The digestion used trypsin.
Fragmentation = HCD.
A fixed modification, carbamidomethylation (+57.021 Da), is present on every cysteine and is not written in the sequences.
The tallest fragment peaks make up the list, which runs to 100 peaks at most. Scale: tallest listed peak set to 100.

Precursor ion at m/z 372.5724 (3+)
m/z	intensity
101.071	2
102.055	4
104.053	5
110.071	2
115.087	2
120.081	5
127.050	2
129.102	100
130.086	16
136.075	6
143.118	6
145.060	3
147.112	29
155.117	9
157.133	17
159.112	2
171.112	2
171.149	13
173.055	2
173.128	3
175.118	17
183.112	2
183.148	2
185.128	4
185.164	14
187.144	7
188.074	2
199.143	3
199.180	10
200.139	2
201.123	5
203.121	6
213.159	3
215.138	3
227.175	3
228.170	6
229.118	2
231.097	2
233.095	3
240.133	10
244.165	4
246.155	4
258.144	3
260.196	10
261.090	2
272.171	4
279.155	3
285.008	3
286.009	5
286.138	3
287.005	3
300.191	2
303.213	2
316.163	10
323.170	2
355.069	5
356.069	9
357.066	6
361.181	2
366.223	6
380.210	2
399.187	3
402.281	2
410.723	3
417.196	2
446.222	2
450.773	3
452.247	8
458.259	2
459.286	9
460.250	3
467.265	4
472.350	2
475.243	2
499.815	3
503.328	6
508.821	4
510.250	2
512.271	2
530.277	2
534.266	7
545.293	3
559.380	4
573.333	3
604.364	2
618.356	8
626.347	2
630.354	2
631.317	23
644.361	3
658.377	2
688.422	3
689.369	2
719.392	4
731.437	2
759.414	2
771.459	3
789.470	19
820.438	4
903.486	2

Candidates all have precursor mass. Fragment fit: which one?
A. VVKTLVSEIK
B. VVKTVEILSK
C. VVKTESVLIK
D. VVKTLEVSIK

C.

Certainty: 99%
Peak labels:
102.055 → Imm-E
129.102 → y1-H2O
130.086 → y1-NH3
147.112 → y1
155.117 → b3-H2O^2
171.149 → a2
187.144 → y3^2
199.143 → b2
260.196 → y2
300.191 → int SVL
417.196 → int TESV
446.222 → int KTES
450.773 → y8-NH3^2
458.259 → int VKTE
459.286 → y8^2
472.350 → y4
499.815 → y9-H2O^2
508.821 → y9^2
559.380 → y5
626.347 → b6-H2O
644.361 → b6
688.422 → y6
771.459 → y7-H2O
789.470 → y7